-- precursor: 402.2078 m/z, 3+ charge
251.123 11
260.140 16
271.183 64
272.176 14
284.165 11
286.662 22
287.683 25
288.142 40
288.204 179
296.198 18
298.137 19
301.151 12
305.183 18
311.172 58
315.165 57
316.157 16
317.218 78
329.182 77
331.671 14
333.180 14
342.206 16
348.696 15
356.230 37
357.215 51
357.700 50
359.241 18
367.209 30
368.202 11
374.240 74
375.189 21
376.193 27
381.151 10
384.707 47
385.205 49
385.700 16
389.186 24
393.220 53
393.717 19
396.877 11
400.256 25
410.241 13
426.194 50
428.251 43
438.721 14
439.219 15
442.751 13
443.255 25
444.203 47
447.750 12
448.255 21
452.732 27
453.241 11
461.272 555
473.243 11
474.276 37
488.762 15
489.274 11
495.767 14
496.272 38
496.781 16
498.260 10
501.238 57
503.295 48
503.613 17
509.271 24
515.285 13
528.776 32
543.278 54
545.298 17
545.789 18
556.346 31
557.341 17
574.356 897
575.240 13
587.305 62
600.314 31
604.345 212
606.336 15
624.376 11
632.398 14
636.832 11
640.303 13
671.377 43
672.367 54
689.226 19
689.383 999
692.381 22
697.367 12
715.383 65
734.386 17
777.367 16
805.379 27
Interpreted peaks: 288.204 y2 +LR; 359.241 y3 +A; 474.276 y4 +D; 501.238 b4; 251.123 b4^2; 600.314 b5 +V; 587.305 y5-H2O; 543.278 y9-H2O^2
Putative peptide: TRNEVMDALR (prob. 90%)
Mods: none
Chemical formula: C48H85N17O17S
Monoisotopic mass: 1203.6030 Da
Share of listed intensity explained: 9%
Bond coverage: 5 of 9
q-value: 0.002
Protein match: Chaperone protein ClpB (clpB, A0A7Y4IJ11)
Location: 741-750
Precursor neutral mass: 1203.602 Da
Residues the ladder does not order: T1-E4, L9-R10

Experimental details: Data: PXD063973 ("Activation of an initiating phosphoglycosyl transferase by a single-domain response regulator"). The biological source of the sample is Myxococcus xanthus DK 1622. The sample: strain: DK1622 background; material: cells. The digestion used trypsin. Note that the data were acquired on Orbitrap Exploris 480 with HCD fragmentation.